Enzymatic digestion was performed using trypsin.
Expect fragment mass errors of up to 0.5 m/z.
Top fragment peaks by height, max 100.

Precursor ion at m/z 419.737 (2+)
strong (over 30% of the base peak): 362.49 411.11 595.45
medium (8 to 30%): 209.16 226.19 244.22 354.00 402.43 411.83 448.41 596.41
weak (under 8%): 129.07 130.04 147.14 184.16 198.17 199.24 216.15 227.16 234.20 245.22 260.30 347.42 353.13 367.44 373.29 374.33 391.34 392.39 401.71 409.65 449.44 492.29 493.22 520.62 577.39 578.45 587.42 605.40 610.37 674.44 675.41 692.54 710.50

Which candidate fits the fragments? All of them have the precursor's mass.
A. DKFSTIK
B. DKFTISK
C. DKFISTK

Choice B, DKFTISK. b and y ions that find a matching peak: 8 for A, 11 for B and 7 for C.

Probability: 99%
Fragment annotation: {"147.14": "y(1)", "234.20": "y(2)", "347.42": "y(3)", "448.41": "y(4)", "595.45": "y(5)", "362.49": "y(6)^2", "244.22": "b(2)", "391.34": "b(3)", "605.40": "b(5)", "692.54": "b(6)", "226.19": "b(2)-H2O", "373.29": "b(3)-H2O", "587.42": "b(5)-H2O", "674.44": "b(6)-H2O", "411.11": "prec-H2O^2", "392.39": "b(3) iso1", "449.44": "y(4) iso1", "596.41": "y(5) iso1"}